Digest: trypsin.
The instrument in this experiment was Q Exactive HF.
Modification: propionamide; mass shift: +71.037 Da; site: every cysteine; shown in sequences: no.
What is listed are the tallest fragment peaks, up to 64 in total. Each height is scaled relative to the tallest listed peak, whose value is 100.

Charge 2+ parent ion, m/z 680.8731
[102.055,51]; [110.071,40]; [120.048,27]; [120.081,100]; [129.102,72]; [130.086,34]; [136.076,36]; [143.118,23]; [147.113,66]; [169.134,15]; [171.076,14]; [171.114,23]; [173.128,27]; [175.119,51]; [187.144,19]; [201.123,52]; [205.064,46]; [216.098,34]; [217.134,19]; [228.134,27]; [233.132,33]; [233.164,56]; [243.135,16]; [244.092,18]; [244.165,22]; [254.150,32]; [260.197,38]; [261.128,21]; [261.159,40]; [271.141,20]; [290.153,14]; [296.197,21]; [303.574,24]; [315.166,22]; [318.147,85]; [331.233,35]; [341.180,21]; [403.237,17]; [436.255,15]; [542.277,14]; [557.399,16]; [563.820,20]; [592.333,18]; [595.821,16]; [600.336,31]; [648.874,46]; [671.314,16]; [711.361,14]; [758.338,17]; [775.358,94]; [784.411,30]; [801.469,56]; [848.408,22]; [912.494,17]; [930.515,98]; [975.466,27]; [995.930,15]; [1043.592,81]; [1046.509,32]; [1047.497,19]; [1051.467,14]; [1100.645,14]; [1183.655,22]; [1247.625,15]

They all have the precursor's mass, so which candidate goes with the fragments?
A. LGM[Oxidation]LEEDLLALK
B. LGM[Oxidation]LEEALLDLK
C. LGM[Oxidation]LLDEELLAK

The answer is A, LGM[Oxidation]LEEDLLALK.

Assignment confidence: 0.99
Fragment matches:
147.113,y_1 +K
260.197,y_2 +L
331.233,y_3 +A
557.399,y_5 +LL
801.469,y_7 +ED
930.515,y_8 +E
1043.592,y_9 +L
595.821,y_10 2+ +M[Oxidation]
171.114,b_2 +LG
318.147,b_3 +M[Oxidation]
129.102,y_1-H2O
130.086,y_1-NH3
912.494,y_8-H2O
563.820,y_10-CH4SO 2+
1183.655,y_11-CH4SO
254.150,b_3-CH4SO
671.314,b_6-H2O
143.118,a_2
290.153,a_3
648.874,precursor-CH4SO 2+
102.055,E immonium